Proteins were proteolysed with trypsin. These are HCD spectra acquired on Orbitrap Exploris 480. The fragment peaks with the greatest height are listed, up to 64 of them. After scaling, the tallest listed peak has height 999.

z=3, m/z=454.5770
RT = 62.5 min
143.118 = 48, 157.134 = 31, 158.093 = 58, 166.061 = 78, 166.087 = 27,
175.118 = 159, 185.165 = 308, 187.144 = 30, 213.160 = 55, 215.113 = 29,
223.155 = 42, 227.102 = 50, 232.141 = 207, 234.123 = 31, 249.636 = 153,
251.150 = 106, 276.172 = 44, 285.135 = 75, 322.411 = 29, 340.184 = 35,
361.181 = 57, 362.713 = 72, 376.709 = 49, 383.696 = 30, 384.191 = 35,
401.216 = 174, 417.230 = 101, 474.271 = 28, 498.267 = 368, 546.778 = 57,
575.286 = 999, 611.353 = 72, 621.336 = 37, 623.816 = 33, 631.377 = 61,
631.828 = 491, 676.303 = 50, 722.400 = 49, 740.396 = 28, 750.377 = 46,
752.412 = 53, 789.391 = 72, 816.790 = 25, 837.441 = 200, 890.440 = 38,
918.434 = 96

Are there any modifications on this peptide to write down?
Negative.

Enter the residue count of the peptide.
Length: 12 residues.

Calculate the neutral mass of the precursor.
1360.709 Da, the result of (m/z minus 1.00728) times 3.

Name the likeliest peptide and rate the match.
VLGADREFIEGR (99%)

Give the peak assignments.
158.09 [y1-NH3], 175.12 [y1], 185.17 [a2], 213.16 [b2], 215.11 [y2-NH3], 232.14 [y2], 361.18 [y3], 474.27 [y4], 546.78 [y9++], 575.29 [y10++], 621.34 [y5], 631.83 [y11++], 750.38 [y6]
Apparently also in the isolation window: IHFKPELPPER [z=3] - 251.15 [b2], 401.22 [y3], 498.27 [y4], 611.35 [y5], 740.40 [y6], 752.41 [b6], 837.44 [y7]